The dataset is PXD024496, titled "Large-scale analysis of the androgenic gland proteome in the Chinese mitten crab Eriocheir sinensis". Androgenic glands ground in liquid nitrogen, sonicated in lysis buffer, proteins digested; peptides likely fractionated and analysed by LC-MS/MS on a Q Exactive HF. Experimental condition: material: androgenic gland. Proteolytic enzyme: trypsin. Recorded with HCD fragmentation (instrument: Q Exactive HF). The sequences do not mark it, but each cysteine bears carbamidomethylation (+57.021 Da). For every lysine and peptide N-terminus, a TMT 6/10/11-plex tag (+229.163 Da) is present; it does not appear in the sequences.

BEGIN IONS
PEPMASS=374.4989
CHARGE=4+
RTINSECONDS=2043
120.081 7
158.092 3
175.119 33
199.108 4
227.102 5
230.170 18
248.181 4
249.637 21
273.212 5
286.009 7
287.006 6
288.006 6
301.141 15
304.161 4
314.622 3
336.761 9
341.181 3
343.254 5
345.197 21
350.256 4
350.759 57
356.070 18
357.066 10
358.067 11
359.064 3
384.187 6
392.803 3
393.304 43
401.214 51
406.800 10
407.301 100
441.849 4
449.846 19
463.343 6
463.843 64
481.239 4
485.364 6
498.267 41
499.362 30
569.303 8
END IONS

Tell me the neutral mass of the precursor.
With 1.00728 as the proton mass, (m/z − 1.00728) × 4 = 1493.966 Da.

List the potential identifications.
IKIIAPPER, very high

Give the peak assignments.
{"175.119": "y1", "304.161": "y2", "401.214": "y3", "498.267": "y4", "249.637": "y4²⁺", "569.303": "y5", "343.254": "b1", "350.759": "b2²⁺", "407.301": "b3²⁺", "463.843": "b4²⁺", "499.362": "b5²⁺", "158.092": "y1-NH3", "384.187": "y3-NH3", "481.239": "y4-NH3", "199.108": "int(PE-CO)", "227.102": "int(PE)", "230.170": "cleaved tag"}